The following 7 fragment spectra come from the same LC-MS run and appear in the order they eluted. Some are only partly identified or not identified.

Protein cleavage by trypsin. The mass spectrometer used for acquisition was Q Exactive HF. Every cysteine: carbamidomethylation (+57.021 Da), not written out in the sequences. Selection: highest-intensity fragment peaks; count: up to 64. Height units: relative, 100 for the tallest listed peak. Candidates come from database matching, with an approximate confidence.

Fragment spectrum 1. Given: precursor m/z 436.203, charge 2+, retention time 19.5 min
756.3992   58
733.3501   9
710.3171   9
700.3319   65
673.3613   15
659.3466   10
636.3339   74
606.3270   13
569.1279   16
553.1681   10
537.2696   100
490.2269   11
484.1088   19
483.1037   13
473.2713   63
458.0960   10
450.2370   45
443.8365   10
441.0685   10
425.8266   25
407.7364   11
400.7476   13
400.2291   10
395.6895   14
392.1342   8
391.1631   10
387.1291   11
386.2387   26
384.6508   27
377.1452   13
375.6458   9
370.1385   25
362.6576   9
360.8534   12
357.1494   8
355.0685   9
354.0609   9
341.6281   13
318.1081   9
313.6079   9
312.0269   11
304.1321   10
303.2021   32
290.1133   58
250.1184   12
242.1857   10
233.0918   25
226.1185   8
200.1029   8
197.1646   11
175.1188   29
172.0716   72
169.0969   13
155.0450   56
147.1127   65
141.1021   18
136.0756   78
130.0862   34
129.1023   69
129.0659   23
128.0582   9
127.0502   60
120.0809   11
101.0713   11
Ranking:
#1 GNYSM(ox)GVK 90%
Modified residues: oxidation on M5
Formula: C36H58N10O13S
Explained intensity: 51%
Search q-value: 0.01
Assigned peaks: 147.11: y1 +K; 303.20: y3 +GV; 450.24: y4 +M(ox); 537.27: y5 +S; 700.33: y6 +Y; 172.07: b2 +GN; 129.10: y1-H2O; 130.09: y1-NH3; 386.24: y4-CH4SO; 473.27: y5-CH4SO; 636.33: y6-CH4SO; 155.05: b2-NH3; 318.11: b3-NH3; 304.13: internal M(ox)GV; 391.16: internal SM(ox)GV; 136.08: Imm-Y

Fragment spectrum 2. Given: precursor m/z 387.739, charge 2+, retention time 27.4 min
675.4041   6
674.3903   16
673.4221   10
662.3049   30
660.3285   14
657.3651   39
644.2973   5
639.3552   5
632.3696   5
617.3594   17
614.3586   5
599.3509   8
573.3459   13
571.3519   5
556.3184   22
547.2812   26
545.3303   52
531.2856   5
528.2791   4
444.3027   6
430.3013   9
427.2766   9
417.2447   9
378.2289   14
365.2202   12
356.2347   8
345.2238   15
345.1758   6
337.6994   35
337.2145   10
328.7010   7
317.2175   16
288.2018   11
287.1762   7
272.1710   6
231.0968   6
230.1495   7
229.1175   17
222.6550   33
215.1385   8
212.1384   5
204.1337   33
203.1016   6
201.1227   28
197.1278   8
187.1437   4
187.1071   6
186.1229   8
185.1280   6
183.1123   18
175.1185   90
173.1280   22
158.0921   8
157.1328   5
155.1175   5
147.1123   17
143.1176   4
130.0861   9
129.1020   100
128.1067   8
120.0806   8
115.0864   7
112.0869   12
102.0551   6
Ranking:
#1 TKDLLGK 95%
Modified residues: none
Formula: C34H63N9O11
Explained intensity: 31%
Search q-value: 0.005
Assigned peaks: 147.11: y1 +K; 204.13: y2 +G; 317.22: y3 +L; 430.30: y4 +L; 545.33: y5 +D; 673.42: y6 +K; 337.21: y6^2+; 230.15: b2 +TK; 345.18: b3 +D; 129.10: y1-H2O; 130.09: y1-NH3; 186.12: y2-H2O; 187.11: y2-NH3; 328.70: y6-NH3^2+; 212.14: b2-H2O

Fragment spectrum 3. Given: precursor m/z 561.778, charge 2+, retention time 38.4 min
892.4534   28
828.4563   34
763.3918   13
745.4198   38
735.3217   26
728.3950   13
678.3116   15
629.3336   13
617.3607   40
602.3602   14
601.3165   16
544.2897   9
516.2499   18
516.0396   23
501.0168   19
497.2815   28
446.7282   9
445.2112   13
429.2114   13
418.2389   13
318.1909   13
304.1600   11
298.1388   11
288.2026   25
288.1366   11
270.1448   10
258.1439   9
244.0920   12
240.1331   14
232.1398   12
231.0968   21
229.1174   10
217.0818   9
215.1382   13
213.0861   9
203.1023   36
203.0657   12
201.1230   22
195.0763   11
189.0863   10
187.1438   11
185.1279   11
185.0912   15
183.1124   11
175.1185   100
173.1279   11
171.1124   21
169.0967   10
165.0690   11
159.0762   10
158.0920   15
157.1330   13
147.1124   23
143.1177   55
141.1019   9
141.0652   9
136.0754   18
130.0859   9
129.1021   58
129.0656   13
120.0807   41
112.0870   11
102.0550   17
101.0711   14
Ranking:
#1 TEM(ox)QSELLR 75%
Assigned peaks: 175.12: y1 +R; 288.20: y2 +L; 617.36: y5 +SEL; 745.42: y6 +Q; 892.45: y7 +M(ox); 446.73: y7^2+; 231.10: b2 +TE; 158.09: y1-NH3; 728.40: y6-NH3; 828.46: y7-CH4SO; 213.09: b2-H2O; 203.10: a2; 101.07: Imm-Q; 102.06: Imm-E; 112.09: Imm-R-NH3

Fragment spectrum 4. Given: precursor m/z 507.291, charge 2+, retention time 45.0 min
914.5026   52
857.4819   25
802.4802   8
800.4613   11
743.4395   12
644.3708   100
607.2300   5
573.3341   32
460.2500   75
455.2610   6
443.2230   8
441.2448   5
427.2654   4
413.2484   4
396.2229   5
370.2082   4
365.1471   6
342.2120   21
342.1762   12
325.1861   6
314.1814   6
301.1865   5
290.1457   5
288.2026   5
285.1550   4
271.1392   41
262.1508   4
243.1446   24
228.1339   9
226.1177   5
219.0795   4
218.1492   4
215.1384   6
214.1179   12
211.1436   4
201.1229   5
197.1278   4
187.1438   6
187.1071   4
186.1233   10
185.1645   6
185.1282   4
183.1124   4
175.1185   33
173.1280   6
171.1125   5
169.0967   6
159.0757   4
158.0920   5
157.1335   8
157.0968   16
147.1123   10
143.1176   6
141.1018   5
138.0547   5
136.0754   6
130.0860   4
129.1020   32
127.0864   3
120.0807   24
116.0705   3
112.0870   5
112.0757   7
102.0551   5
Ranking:
#1 VGGGAIQVQGK 85%
#2 VGGGAIVQQGK 10%
These differ by one swap of neighbours.
Modified residues: none
Formula: C43H76N14O14
Explained intensity: 38%
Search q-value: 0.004
Assigned peaks for the first candidate: 147.11: y1 +K; 743.44: y7; 800.46: y8 +G; 857.48: y9 +G; 914.50: y10 +G; 157.10: b2 +VG; 214.12: b3 +G; 271.14: b4 +G; 342.18: b5 +A; 455.26: b6 +I; 130.09: y1-NH3; 187.11: y2-NH3; 314.18: y3-H2O; 413.25: y4-H2O; 129.10: a2; 186.12: a3; 243.14: a4; 427.27: a6; 285.16: internal VQG; 370.21: internal GAIQ

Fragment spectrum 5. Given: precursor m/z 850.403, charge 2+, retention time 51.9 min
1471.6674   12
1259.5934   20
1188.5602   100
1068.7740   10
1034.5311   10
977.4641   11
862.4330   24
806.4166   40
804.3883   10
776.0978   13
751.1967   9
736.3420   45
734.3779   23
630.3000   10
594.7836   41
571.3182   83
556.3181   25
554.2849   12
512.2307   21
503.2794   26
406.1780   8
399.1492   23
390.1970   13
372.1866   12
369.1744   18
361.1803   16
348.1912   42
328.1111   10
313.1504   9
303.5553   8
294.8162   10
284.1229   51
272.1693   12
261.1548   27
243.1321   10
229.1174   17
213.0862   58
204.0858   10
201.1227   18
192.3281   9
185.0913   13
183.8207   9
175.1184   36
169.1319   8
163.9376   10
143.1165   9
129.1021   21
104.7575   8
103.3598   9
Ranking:
#1 IDPDAPNDQYPIGER 98%
Modified residues: none
Formula: C73H110N20O27
Explained intensity: 61%
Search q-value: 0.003
Assigned peaks: 175.12: y1 +R; 361.18: y3 +GE; 571.32: y5 +PI; 734.38: y6 +Y; 862.43: y7 +Q; 977.46: y8 +D; 1188.56: y10 +PN; 594.78: y10^2+; 1259.59: y11 +A; 630.30: y11^2+; 1471.67: y13 +PD; 736.34: y13^2+; 229.12: b2 +ID; 512.23: b5 +PDA; 554.28: y5-NH3; 201.12: a2; 185.09: internal DP-CO; 213.09: internal DP; 284.12: internal PDA; 328.11: internal DPD; 399.15: internal DPDA

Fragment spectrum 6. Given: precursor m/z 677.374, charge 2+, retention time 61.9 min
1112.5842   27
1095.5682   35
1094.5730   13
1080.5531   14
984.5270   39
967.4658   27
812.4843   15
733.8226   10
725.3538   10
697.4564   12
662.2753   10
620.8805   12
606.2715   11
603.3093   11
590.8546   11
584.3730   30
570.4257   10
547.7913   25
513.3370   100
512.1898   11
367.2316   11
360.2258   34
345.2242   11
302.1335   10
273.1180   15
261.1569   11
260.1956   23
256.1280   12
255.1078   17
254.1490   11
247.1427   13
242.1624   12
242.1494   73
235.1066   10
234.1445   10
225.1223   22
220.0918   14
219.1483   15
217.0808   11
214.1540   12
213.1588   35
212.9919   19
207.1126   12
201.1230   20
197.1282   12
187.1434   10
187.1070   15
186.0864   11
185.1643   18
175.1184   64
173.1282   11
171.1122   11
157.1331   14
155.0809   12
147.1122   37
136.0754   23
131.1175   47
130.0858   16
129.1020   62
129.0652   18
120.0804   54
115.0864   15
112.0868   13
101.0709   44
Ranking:
#1 LQQGDDLAPGVLK 98%
Modified residues: none
Formula: C59H100N16O20
Explained intensity: 44%
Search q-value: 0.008
Assigned peaks: 147.11: y1 +K; 260.20: y2 +L; 513.34: y5 +PGV; 584.37: y6 +A; 697.46: y7 +L; 812.48: y8 +D; 984.53: y10 +GD; 1112.58: y11 +Q; 242.15: b2 +LQ; 129.10: y1-H2O; 130.09: y1-NH3; 1094.57: y11-H2O; 1095.57: y11-NH3; 547.79: y11-H2O^2+; 225.12: b2-NH3; 214.15: a2; 254.15: internal PGV; 367.23: internal PGVL; 101.07: Imm-Q

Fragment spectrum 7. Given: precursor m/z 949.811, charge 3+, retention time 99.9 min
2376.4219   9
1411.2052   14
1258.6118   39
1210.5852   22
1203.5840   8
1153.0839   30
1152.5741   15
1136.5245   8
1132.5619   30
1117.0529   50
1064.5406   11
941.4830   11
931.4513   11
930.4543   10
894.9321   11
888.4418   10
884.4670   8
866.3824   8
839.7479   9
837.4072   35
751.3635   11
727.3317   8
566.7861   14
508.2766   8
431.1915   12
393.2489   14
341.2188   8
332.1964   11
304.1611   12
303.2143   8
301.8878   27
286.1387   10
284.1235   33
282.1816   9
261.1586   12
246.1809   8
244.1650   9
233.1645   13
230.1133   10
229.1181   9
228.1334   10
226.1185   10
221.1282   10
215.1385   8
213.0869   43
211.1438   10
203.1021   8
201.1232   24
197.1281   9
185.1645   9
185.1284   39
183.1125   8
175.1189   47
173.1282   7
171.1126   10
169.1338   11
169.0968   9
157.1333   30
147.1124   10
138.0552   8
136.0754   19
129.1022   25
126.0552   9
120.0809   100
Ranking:
#1 ALFPDAPYIARPGQINAWDNEDFVK 99%
Modified residues: none
Formula: C132H191N33O38
Explained intensity: 46%
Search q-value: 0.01
Assigned peaks: 147.11: y1 +K; 246.18: y2 +V; 393.25: y3 +F; 197.13: y3^2+; 508.28: y4 +D; 751.36: y6 +NE; 866.38: y7 +D; 894.93: y15^2+; 930.45: y16^2+ +A; 1117.05: y19^2+ +PYI; 1152.57: y20^2+ +A; 1258.61: y22^2+ +PD; 185.13: b2 +AL; 332.20: b3 +F; 129.10: y1-H2O; 157.13: a2; 284.12: internal PDA; 431.19: internal FPDA; 120.08: Imm-F; 136.08: Imm-Y; 1153.08: y20^2+ isotope